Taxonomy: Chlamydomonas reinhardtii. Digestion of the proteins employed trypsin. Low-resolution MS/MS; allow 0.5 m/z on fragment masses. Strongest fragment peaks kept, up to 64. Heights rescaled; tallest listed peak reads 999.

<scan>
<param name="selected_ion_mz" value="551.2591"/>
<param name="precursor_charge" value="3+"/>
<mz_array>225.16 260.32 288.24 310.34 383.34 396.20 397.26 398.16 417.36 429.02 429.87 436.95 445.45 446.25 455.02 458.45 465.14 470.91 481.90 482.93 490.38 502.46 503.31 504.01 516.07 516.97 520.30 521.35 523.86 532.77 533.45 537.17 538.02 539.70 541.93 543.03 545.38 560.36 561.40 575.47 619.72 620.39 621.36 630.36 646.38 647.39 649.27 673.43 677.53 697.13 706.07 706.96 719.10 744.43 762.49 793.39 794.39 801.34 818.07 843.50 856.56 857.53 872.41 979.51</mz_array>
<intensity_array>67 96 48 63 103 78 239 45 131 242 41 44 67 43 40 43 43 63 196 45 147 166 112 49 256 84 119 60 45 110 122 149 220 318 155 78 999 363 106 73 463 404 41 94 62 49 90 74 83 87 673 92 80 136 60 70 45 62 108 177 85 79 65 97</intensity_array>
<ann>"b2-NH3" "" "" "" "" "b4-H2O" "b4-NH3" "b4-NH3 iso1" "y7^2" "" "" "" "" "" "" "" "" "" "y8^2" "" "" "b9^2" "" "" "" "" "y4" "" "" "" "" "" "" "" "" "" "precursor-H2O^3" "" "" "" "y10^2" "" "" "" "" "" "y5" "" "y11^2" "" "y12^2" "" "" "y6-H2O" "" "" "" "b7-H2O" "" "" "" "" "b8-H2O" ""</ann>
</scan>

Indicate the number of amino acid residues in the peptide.
14 residues.

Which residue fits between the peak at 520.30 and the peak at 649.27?
For a gap of 128.97, the match is glutamate (E), with residue mass 129.04.

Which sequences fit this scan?
QLGDFEEALEGC(cam)KR
Probability correct: 0.99

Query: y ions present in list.
y4, y5, y7, y8, y10, y11 and y12.

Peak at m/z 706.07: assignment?
m/z 706.07 corresponds to y12^2, i.e. the last 12 residues (GDFEEALEGCKR), charge 2+.

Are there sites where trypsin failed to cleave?
Count: 1. Location: after K13.

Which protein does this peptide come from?
Uncharacterized protein (CHLRE_05g246950v5, A0A2K3DS55), residues 14 to 27.